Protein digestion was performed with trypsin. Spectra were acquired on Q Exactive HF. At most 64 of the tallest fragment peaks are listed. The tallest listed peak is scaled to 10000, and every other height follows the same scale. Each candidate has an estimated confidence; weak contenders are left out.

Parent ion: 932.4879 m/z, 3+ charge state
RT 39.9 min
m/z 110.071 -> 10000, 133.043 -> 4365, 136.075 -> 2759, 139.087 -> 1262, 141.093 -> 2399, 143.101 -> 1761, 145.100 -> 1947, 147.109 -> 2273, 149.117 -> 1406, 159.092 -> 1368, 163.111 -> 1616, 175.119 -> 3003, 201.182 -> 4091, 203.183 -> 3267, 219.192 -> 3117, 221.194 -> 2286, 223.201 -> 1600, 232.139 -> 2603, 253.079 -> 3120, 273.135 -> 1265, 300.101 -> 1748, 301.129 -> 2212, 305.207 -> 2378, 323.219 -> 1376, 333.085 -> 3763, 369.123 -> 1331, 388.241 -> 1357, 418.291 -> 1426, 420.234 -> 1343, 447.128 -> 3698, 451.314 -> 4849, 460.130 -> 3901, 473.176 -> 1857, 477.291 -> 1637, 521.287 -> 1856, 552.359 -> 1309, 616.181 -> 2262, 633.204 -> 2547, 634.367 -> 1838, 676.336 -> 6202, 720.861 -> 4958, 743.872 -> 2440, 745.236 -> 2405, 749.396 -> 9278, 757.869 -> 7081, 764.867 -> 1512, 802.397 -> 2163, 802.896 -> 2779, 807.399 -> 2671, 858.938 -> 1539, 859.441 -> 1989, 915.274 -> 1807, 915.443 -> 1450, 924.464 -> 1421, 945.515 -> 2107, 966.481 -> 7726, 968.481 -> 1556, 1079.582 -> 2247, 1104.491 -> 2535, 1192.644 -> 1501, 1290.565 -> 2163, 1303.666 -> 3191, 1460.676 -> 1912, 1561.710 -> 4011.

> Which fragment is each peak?
451.314 y1 +K(+304.21), 966.481 y5, 1079.582 y6 +L, 1192.644 y7 +I, 521.287 b2 +(+304.21)-SE, 634.367 b3 +I, 749.396 b4 +D, 945.515 b6 +PV, 1303.666 b9 +TEQ, 720.861 b10 2+ +H, 802.397 b11 2+ +Y, 858.938 b12 2+ +I, 110.071 H immonium, 133.043 C(cam) immonium, 136.075 Y immonium, 802.896 b11 2+ iso1, 859.441 b12 2+ iso1

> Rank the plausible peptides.
(+304.21)-SEIDPVTEQHYILPEEC(+57.02)K(+304.21)
Probability correct: 99%

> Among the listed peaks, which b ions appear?
b2, b3, b4, b6, b9, b10, b11 and b12.

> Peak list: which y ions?
y1, y5, y6 and y7.

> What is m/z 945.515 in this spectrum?
What appears at m/z 945.515 is b6, namely the first 6 residues (SEIDPV), charge 1+.

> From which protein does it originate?
Chondroitin proteoglycan 2 (C7M84_012865, A0A3R7PJY3), residues 479 to 496.